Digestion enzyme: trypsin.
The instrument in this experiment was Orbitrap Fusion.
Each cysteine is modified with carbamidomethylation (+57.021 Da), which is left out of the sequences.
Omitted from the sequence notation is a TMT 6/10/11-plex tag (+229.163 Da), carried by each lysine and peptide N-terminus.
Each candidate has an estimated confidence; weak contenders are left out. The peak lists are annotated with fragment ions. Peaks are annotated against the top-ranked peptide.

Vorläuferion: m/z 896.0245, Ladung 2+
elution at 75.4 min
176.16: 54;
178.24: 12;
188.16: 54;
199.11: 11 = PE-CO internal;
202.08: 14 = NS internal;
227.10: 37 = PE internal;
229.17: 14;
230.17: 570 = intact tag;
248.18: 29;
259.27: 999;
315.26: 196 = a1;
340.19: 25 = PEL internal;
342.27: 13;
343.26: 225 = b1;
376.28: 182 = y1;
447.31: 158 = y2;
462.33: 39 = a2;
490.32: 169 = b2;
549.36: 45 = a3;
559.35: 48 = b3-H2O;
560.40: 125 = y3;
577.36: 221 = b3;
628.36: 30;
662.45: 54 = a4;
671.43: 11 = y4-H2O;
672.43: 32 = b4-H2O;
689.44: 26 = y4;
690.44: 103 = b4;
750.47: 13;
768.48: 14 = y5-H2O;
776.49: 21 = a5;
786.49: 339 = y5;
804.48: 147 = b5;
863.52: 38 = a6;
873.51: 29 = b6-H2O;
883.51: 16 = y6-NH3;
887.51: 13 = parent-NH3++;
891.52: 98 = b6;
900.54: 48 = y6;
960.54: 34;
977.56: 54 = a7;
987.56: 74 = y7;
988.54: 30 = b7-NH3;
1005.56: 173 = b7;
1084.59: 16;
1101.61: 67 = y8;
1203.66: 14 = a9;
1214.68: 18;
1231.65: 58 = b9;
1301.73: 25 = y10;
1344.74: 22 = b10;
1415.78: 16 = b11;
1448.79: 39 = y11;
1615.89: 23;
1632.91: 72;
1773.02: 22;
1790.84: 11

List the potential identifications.
IFSLNSNPELAK
Conf.: 99%

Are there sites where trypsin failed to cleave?
It has none.

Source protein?
Ribose-phosphate pyrophosphokinase (prs, P14193), residues 12 to 23.

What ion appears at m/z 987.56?
Identity of m/z 987.56: y7 - the last 7 residues (SNPELAK), charge 1+.